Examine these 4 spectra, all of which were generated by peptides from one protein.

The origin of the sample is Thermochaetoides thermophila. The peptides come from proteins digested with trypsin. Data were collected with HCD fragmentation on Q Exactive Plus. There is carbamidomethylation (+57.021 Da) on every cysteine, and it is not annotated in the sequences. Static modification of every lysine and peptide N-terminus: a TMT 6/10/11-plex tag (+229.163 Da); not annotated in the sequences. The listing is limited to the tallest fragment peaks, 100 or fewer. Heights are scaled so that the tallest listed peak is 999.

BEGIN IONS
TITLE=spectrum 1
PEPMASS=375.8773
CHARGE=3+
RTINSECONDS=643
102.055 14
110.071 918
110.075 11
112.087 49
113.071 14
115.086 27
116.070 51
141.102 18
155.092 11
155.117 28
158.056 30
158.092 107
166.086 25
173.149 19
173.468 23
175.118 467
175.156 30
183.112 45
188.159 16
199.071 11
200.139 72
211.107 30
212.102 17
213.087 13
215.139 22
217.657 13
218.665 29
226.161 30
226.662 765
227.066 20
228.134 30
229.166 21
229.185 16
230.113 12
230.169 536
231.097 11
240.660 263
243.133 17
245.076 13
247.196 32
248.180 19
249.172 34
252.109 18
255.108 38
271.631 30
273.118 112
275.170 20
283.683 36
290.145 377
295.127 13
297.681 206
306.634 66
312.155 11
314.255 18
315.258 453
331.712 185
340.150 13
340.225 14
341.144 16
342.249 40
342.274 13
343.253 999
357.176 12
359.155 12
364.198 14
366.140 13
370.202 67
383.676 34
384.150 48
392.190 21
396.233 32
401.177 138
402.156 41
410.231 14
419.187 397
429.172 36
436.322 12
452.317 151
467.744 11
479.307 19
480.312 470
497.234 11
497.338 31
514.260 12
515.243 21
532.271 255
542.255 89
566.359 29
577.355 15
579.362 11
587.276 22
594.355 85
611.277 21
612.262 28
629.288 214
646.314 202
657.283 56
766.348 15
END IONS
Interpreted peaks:
175.118	y1 +R
290.145	y2 +D
419.187	y3 +E
532.271	y4 +L
646.314	y5 +N
392.190	y6^2+ +H
343.253	b1 +L
480.312	b2 +H
240.660	b2^2+
594.355	b3 +N
297.681	b3^2+
158.092	y1-17
273.118	y2-17
401.177	y3-18
402.156	y3-17
514.260	y4-18
515.243	y4-17
629.288	y5-17
766.348	y6-17
383.676	y6-17^2+
410.231	b5-17^2+
467.744	b6-17^2+
315.258	a1
452.317	a2
566.359	a3
370.202	precursor-17^3+
200.139	internal NL-28
215.139	internal LE-28
227.066	internal ED-18
228.134	internal NL
243.133	internal LE
245.076	internal ED
252.109	internal HN
357.176	internal NLE
102.055	immonium E
110.071	immonium H
112.087	immonium R-17
230.169	cleaved tag
Call: LHNLEDR (confidence 0.99)

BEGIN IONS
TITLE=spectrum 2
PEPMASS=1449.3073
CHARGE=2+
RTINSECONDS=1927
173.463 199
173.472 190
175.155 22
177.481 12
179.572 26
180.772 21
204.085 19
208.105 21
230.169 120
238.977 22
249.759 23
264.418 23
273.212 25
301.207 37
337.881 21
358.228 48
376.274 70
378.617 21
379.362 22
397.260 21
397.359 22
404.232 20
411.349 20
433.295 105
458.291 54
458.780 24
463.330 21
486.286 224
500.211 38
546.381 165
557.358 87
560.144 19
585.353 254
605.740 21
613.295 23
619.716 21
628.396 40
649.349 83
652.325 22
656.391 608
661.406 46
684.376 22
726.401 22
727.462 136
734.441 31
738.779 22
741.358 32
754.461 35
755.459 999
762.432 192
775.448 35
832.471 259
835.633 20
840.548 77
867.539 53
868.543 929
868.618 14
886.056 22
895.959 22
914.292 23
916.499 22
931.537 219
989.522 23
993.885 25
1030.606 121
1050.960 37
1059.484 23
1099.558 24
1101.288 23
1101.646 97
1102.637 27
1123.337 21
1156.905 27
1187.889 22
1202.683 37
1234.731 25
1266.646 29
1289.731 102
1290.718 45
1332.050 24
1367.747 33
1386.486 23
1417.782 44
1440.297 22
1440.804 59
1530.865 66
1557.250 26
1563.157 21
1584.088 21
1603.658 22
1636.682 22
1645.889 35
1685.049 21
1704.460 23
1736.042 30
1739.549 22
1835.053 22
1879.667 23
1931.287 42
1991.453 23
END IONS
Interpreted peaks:
376.274	y1 +K
433.295	y2 +G
546.381	y3 +L
661.406	y4 +D
775.448	y5 +N
832.471	y6 +G
931.537	y7 +V
1030.606	y8 +V
1101.646	y9 +A
1202.683	y10 +T
1289.731	y11 +S
1417.782	y12 +Q
1530.865	y13 +L
1645.889	y14 +D
301.207	b1 +A
358.228	b2 +G
486.286	b3 +Q
585.353	b4 +V
656.391	b5 +A
755.459	b6 +V
868.543	b7 +I
1367.747	b11
273.212	a1
458.291	a3
557.358	a4
628.396	a5
727.462	a6
840.548	a7
1440.297	precursor-18^2+
1440.804	precursor-17^2+
500.211	internal PTWD
613.295	internal PTWDL
741.358	internal PTWDLQ
230.169	cleaved tag
Call: AGQVAVIPTWDLQSTAVVGNDLGK (confidence 0.99)

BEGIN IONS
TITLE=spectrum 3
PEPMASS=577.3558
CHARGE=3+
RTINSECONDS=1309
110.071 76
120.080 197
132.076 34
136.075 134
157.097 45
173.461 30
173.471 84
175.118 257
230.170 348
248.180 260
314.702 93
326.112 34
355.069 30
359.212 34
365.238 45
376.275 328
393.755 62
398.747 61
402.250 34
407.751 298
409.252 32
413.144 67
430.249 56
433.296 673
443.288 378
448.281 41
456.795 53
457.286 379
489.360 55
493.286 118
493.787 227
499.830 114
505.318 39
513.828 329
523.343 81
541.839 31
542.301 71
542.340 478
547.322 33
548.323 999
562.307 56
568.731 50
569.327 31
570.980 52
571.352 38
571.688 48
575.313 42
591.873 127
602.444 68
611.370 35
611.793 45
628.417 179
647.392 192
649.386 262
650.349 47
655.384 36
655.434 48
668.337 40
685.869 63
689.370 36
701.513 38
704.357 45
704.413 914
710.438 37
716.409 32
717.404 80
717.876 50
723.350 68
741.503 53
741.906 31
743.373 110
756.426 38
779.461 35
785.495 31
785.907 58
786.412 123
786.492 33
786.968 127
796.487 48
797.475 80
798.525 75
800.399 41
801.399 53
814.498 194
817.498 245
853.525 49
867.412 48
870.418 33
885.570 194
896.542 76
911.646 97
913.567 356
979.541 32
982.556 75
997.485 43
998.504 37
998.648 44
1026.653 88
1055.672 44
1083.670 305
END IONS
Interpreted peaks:
376.275	y1 +K
433.296	y2 +G
548.323	y3 +D
647.392	y4 +V
704.413	y5 +G
817.498	y6 +L
409.252	y6^2+
314.702	b3^2+ +RIE
814.498	b5 +VS
407.751	b5^2+
913.567	b6 +V
457.286	b6^2+
1026.653	b7 +L
513.828	b7^2+
1083.670	b8 +G
542.340	b8^2+
591.873	b9^2+ +V
649.386	b10^2+ +D
493.787	y8-17^2+
611.370	b3-17
710.438	b4-17
796.487	b5-18
797.475	b5-17
398.747	b5-18^2+
896.542	b6-17
448.281	b6-18^2+
505.318	b7-17^2+
885.570	a6
998.648	a7
1055.672	a8
571.352	precursor-18^3+
157.097	internal GV
230.170	cleaved tag
571.688	precursor-18^3+ 13C
Call: RIEVSVLGVDGK (confidence 0.99)

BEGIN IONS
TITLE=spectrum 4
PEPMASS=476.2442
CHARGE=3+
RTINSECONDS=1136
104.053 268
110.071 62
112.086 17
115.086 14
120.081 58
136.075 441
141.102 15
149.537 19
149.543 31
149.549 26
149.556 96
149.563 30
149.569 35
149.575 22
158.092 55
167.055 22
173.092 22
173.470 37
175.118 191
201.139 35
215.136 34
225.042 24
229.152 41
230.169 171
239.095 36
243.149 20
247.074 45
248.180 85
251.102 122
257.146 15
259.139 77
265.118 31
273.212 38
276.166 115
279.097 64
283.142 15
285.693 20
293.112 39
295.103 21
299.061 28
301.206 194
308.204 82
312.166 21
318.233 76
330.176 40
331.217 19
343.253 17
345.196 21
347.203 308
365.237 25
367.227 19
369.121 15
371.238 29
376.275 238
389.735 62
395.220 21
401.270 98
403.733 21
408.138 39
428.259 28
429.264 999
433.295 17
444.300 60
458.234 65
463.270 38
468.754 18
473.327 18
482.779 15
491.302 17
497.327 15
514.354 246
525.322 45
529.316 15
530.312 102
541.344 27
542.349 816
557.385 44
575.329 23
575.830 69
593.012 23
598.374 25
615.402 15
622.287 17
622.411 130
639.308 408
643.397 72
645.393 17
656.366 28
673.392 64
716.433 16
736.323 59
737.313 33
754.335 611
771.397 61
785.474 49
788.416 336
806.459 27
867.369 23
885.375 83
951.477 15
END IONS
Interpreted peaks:
175.118	y1 +R
276.166	y2 +T
347.203	y3 +A
639.308	y5 +YE
754.335	y6 +D
885.375	y7 +M
301.206	b1 +A
429.264	b2 +Q
542.349	b3 +L
673.392	b4 +M
788.416	b5 +D
951.477	b6 +Y
158.092	y1-17
259.139	y2-17
330.176	y3-17
458.234	y4-18
622.287	y5-17
736.323	y6-18
737.313	y6-17
867.369	y7-18
525.322	b3-17
656.366	b4-17
273.212	a1
401.270	a2
514.354	a3
645.393	a4
173.092	internal AT
247.074	internal MD
251.102	internal DY-28
265.118	internal YE-28
279.097	internal DY
293.112	internal YE
408.138	internal DYE
104.053	immonium M
112.086	immonium R-17
136.075	immonium Y
230.169	cleaved tag
Call: AQLMDYEATR (confidence 0.99)

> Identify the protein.
Hydrolase-like protein (CTHT_0049390, G0SB94, Chaetomium thermophilum).

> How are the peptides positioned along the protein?
AGQVAVIPTWDLQSTAVVGNDLGK (28-51), LHNLEDR (238-244), AQLMDYEATR (606-615), RIEVSVLGVDGK (707-718).

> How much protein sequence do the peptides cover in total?
covered=53; length=897 residues; coverage=6%